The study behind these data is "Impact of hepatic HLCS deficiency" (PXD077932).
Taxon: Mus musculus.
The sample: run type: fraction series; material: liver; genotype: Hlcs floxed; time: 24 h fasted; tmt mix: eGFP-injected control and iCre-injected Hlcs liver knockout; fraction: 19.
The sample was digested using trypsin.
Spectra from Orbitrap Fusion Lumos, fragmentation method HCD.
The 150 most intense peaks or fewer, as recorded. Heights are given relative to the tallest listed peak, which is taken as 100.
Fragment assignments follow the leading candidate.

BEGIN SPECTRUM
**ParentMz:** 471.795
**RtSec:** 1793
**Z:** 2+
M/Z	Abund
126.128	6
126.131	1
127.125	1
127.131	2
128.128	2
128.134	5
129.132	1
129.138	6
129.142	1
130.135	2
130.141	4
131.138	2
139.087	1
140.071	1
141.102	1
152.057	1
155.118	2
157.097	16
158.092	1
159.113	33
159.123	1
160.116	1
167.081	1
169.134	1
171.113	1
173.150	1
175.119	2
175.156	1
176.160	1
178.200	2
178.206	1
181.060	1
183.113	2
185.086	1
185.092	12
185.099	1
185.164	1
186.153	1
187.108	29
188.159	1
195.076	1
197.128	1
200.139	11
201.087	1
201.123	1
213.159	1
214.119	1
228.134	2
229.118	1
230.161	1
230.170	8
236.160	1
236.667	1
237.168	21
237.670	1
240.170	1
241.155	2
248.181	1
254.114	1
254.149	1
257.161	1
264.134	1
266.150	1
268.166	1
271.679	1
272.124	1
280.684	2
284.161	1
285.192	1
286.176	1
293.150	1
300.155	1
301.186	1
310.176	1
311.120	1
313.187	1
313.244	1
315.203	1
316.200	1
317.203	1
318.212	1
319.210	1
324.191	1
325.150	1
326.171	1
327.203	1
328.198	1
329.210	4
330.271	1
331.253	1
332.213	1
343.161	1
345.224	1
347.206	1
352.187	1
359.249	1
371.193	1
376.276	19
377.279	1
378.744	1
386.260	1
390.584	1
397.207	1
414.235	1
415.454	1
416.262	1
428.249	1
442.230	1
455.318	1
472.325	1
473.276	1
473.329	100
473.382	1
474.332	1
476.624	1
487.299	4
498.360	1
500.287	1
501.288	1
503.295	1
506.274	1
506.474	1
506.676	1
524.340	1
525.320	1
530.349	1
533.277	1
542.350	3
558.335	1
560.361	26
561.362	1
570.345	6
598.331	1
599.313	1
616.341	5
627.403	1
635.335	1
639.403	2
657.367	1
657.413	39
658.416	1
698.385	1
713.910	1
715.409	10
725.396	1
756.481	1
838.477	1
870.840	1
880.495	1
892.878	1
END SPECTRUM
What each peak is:
* 126.128 = reporter
* 126.131 = reporter
* 127.125 = reporter
* 127.131 = reporter
* 128.128 = reporter
* 128.134 = reporter
* 129.132 = reporter
* 129.138 = reporter
* 129.142 = reporter
* 130.135 = reporter
* 130.141 = reporter
* 131.138 = reporter
* 159.113 = a(2)
* 160.116 = a(2) iso1
* 187.108 = b(2)
* 230.170 = intact tag
* 266.150 = b(3)-H2O
* 284.161 = b(3)
* 359.249 = y(1)-NH3
* 371.193 = b(4)
* 376.276 = y(1)
* 377.279 = y(1) iso1
* 378.744 = y(5)++
* 756.481 = y(5)
Proposed peptide: SVPSPVK[TMT6plex] (confidence 0.85); or anything else (confidence 0.15)
Mods: a TMT 6/10/11-plex tag on K7
Intensity explained: 28%
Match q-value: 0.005
Neutral mass: 941.575 Da